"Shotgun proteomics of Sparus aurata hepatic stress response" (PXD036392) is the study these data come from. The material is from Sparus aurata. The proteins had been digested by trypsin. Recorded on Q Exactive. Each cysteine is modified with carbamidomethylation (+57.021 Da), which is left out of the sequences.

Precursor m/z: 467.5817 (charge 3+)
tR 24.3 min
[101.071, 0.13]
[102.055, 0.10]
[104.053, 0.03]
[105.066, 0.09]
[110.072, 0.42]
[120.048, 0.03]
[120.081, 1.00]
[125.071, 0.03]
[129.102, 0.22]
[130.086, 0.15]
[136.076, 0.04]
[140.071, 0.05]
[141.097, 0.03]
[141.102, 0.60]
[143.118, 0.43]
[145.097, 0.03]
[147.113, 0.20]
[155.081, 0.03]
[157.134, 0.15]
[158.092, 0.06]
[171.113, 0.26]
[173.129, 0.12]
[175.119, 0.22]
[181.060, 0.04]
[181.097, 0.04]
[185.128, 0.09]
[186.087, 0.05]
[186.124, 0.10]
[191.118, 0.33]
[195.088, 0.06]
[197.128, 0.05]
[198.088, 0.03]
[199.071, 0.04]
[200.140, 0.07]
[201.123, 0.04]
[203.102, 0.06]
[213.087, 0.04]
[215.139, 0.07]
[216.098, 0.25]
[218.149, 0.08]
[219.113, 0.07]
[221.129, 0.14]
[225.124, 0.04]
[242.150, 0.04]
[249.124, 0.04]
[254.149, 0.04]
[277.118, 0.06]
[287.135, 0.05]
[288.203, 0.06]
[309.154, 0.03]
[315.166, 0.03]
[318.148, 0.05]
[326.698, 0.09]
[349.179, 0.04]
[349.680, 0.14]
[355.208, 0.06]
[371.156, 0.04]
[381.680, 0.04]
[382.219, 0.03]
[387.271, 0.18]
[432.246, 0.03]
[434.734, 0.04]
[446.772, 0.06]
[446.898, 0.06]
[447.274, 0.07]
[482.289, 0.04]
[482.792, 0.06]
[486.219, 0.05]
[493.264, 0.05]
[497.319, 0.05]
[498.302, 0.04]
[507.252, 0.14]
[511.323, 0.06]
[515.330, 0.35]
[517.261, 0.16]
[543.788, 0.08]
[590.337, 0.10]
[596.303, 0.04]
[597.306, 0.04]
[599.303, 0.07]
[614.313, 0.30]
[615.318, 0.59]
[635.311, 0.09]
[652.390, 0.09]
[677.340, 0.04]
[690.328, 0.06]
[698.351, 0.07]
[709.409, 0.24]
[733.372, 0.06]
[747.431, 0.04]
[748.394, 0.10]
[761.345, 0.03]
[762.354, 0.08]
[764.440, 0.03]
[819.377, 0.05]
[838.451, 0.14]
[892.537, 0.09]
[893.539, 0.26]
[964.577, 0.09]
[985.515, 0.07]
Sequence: GKETFEGHQVLR
Estimated probability: 0.99
Modifications: none
Calculated mass: 1399.7208 Da
Cleavages seen: 10 of 11
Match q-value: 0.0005
Peptide ends: one end was not made by the enzyme
Stretches of unproven order: G1-K2
Fragment matches:
* 175.12 = y1
* 288.20 = y2
* 387.27 = y3
* 515.33 = y4
* 652.39 = y5
* 326.70 = y5++
* 709.41 = y6
* 355.21 = y6++
* 838.45 = y7
* 985.52 = y8
* 493.26 = y8++
* 543.79 = y9++
* 186.12 = b2
* 315.17 = b3
* 158.09 = y1-NH3
* 497.32 = y4-H2O
* 498.30 = y4-NH3
* 599.30 = y10-H2O++
* 101.07 = imm(Q)
* 102.06 = imm(E)
* 110.07 = imm(H)
* 120.08 = imm(F)